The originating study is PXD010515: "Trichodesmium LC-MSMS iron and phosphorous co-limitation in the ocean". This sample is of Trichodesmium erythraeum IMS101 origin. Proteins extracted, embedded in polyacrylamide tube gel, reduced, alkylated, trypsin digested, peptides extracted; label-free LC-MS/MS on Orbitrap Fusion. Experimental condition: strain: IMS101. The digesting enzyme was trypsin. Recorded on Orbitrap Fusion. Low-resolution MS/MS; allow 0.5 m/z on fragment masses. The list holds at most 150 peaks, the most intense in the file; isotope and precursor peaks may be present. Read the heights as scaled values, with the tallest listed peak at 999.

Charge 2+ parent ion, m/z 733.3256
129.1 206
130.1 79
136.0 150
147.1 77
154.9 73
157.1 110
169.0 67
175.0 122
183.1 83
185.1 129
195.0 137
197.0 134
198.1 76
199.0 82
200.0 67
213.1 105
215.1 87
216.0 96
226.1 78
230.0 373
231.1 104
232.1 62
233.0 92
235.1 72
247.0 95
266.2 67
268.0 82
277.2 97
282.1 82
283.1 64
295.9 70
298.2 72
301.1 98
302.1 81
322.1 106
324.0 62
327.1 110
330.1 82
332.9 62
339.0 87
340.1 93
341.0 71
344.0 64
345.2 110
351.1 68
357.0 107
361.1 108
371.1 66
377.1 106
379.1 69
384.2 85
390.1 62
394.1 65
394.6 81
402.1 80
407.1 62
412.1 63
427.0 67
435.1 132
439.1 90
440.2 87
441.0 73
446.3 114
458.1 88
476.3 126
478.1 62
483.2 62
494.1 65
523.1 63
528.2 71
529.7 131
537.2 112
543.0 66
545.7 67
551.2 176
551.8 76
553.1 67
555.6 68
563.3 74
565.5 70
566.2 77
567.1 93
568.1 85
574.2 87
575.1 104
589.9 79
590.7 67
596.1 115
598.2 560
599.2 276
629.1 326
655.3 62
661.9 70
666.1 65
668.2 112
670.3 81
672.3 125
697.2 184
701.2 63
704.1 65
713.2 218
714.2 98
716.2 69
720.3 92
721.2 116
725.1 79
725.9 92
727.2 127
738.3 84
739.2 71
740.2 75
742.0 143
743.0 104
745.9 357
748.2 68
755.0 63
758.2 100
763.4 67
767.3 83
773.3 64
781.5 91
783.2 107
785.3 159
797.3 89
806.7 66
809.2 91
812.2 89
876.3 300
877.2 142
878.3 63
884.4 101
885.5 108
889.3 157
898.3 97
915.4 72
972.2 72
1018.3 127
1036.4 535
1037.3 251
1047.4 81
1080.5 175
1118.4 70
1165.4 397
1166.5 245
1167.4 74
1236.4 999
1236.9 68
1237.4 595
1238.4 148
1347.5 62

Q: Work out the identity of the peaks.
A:
175.0	y1 +R
322.1	y2 +F
435.1	y3 +L
598.2	y4 +Y
713.2	y5 +D
357.0	y5++
876.3	y6 +Y
1036.4	y7 +C[+57.0215]
1165.4	y8 +E
1236.4	y9 +A
230.0	b2 +TQ
301.1	b3 +A
1347.5	y10-NH3
213.1	b2-NH3
412.1	b4-H2O
402.1	a4
136.0	Imm-Y
599.2	y4 M+1
714.2	y5 M+1
877.2	y6 M+1
1037.3	y7 M+1
1166.5	y8 M+1

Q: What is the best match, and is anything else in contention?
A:
* TQAEC[+57.0215]YDYLFR	99%

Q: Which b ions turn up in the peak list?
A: b2 and b3.

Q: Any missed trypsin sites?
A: Missed cleavages: none.